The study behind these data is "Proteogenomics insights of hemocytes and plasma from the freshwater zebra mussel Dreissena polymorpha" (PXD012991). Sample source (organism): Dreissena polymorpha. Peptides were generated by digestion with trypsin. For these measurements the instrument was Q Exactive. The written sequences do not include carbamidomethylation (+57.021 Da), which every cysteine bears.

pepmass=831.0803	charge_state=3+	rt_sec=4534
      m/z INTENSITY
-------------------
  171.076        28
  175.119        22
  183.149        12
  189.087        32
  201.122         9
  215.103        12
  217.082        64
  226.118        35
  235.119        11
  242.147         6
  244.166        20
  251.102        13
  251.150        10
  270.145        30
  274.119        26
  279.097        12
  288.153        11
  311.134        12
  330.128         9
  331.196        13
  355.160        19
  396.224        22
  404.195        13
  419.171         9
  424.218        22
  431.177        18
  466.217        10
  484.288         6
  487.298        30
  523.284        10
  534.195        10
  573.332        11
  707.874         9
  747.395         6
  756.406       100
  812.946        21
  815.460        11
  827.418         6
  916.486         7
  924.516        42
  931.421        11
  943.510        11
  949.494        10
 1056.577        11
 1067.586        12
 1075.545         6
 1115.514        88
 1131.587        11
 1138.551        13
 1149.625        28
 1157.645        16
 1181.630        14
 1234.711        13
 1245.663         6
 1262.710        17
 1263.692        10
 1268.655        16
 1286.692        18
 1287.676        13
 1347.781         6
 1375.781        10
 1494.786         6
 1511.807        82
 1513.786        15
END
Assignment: TDVDYSWLPQETLQEINKSPK, 0.99
Molecular formula: C111H171N27O38
Calculated monoisotopic mass: 2490.2278 Da
Precursor mass error: -3.5 ppm
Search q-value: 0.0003
Species: Dreissena polymorpha
Measured neutral mass: 2490.219 Da
Identified fragments:
y(13)²⁺	756.41
y(13)	1511.81
b(2)	217.08
a(2)	189.09
y(14)²⁺	812.95
y(2)	244.17
internal-PQE	355.16
y(11)	1286.69
b(4)	431.18
y(10)	1157.65
y(3)	331.20
y(8)	943.51
a(3)	288.15
y(5)	573.33
y(7)	815.46
y(16)²⁺	949.49
y(12)²⁺	707.87
internal-DVD	330.13
y(13)-H2O²⁺	747.40
y(13)-NH3	1494.79